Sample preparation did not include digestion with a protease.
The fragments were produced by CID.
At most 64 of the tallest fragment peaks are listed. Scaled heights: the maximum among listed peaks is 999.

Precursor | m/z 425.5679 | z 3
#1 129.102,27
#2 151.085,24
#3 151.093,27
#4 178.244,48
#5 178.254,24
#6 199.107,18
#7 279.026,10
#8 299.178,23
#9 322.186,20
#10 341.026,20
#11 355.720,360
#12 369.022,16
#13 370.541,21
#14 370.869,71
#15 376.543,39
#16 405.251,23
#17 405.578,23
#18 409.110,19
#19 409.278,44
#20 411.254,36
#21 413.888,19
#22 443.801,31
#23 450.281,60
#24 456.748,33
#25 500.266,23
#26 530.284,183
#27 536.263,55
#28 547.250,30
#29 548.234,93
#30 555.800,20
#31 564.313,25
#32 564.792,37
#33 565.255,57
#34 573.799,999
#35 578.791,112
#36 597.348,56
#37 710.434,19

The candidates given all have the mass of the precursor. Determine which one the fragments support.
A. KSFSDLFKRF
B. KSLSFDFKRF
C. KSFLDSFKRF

Option A, KSFSDLFKRF. Matches (b and y ions) = 10 for A, 6 for B and 7 for C.

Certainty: 99%
Interpreted peaks:
199.107	b(2)-NH3
299.178	y(4) 2+
322.186	y(2)
355.720	y(5) 2+
450.281	y(3)
456.748	y(7) 2+
530.284	y(8) 2+
547.250	b(5)-H2O
548.234	b(5)-NH3
564.792	y(9)-H2O 2+
565.255	b(5)
573.799	y(9) 2+
597.348	y(4)
710.434	y(5)